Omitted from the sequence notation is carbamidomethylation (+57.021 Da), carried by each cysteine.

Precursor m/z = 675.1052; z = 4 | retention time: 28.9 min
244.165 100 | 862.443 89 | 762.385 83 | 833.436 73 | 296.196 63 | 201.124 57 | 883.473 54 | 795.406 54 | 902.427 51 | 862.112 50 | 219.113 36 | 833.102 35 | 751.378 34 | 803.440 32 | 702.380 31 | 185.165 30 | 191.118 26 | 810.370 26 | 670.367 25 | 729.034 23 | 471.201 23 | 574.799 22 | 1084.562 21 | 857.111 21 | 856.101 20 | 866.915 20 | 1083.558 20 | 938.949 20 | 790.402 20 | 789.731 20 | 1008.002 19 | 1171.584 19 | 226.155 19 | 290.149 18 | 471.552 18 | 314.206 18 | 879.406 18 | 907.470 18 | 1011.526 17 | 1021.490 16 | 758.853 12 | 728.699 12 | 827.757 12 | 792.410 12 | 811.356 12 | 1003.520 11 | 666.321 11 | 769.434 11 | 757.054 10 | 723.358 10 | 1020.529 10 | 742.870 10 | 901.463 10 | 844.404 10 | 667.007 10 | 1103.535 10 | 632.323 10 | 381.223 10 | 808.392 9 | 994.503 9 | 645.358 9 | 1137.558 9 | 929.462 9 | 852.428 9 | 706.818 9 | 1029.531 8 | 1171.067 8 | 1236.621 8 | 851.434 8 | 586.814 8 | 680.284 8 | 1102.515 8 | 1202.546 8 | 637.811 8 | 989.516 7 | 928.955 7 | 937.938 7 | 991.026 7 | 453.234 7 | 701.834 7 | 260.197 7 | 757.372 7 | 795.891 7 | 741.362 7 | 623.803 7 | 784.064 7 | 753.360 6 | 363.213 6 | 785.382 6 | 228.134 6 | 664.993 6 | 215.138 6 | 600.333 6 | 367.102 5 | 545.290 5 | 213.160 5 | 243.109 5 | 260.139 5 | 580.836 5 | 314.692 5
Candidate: ISLVTWQRPDAPANHQNVAAFHPK, very strong, 99%
Calculated mass: 2696.3936 Da
Matched intensity: 51%
Cleavages seen: 13 of 23
From protein: Nectin-2 (NECTIN2, Q92692)
Position in protein: 65-88
Precursor neutral mass: 2696.392 Da
Residues the ladder does not order: W6-D10, A11-N14, A19-F21, P23-K24
Fragment assignments: 191.118 [y3²⁺], 201.124 [b2], 226.155 [y2-H2O], 244.165 [y2], 290.149 [internal AAF], 296.196 [b3-H2O], 314.206 [b3], 363.213 [y3-H2O], 381.223 [y3], 574.799 [y10²⁺], 670.367 [y6], 728.699 [y19³⁺], 729.034 [y19³⁺ iso1], 742.870 [y14-NH3²⁺], 751.378 [y14²⁺], 762.385 [y20³⁺], 769.434 [y7], 795.406 [y21³⁺], 833.102 [y22³⁺], 833.436 [y22³⁺ iso1], 862.112 [y23³⁺], 862.443 [y23³⁺ iso1], 883.473 [y8], 994.503 [y9-NH3], 1011.526 [y9], 1083.558 [y19-H2O²⁺]

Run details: Origin (species): Homo sapiens. Recorded for this sample: run type: fraction series; strain: Hep3B; material: cells; health: hepatocellular carcinoma; method: Q Exactive, data-dependent LC-MS/MS; fraction: fraction 16. How were the ions fragmented? By HCD.